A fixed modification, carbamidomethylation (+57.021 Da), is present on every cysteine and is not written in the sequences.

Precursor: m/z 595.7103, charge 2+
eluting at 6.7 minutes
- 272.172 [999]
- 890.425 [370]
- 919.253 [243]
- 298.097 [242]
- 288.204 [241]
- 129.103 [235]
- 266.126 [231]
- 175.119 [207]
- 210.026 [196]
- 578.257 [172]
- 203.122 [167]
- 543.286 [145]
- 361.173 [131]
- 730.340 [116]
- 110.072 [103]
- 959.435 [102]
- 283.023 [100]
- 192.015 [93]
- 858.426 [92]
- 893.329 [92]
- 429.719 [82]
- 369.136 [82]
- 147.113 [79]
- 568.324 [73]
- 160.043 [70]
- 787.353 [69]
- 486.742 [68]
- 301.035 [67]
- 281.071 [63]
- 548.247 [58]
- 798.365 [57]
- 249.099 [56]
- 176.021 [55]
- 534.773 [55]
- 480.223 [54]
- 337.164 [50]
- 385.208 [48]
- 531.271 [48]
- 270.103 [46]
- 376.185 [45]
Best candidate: CHACDCDPR
Probability: 98%
Elemental formula: C43H67N17O17S3
Calculated monoisotopic mass: 1189.4063 Da
Precursor error: -0.2 ppm
Intensity explained: 37%
Backbone bonds with an ion: 4 of 8
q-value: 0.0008
Measured neutral mass: 1189.406 Da
Ions assigned: {"y1": 175.119, "y2": 272.172, "y7": 893.329, "b2": 298.097, "b3": 369.136, "b7": 919.253, "a2": 270.103, "Imm-H": 110.072}

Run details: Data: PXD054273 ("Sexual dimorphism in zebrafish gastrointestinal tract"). Sampled organism(s): Danio rerio. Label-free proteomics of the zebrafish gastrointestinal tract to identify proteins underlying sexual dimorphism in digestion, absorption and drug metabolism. The digest was prepared with trypsin. Fragmentation by HCD; spectra measured on Q Exactive HF.